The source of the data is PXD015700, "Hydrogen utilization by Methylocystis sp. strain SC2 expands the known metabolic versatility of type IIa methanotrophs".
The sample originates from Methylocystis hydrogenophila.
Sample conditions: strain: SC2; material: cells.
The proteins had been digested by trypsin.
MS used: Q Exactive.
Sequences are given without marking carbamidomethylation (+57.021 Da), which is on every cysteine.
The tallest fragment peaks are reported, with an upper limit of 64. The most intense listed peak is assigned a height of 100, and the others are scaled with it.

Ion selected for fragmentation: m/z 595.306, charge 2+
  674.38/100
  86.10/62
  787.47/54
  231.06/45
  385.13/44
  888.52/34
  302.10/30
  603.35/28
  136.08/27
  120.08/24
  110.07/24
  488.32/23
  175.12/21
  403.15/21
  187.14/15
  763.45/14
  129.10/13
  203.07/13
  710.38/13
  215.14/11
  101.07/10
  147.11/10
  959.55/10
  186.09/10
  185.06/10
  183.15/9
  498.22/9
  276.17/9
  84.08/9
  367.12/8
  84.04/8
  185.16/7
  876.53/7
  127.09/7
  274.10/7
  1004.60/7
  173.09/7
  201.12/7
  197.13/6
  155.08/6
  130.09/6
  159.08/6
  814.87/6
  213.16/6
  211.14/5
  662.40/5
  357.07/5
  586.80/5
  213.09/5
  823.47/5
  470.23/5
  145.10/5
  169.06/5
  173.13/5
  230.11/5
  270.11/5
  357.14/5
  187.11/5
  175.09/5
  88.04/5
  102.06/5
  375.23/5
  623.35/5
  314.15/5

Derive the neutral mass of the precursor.
1188.597 Da, the result of (m/z minus 1.00728) times 2.

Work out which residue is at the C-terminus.
R, arginine.

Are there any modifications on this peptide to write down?
No modification to report.

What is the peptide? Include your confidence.
DDATIADLVTR (0.99)

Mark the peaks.
y1	175.12
y2	276.17
y3	375.23
y4	488.32
y5	603.35
y6	674.38
y7	787.47
y8	888.52
y9	959.55
b2	231.06
b3	302.10
b4	403.15
b4-H2O	385.13
b5-H2O	498.22
a1	88.04
a2	203.07
a3	274.10
int. AT-CO	145.10
int. AT-H2O	155.08
int. AT	173.09
int. VT-CO	173.13
int. LV-CO	185.16
int. TI-CO	187.14
int. TI-H2O	197.13
int. VT	201.12
int. LV	213.16
int. TI	215.14
imm(L/I)	86.10

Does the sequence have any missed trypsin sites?
No, none.

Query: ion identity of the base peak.
For m/z 674.38, the assignment is y6: the last 6 residues (ADLVTR), charge 1+.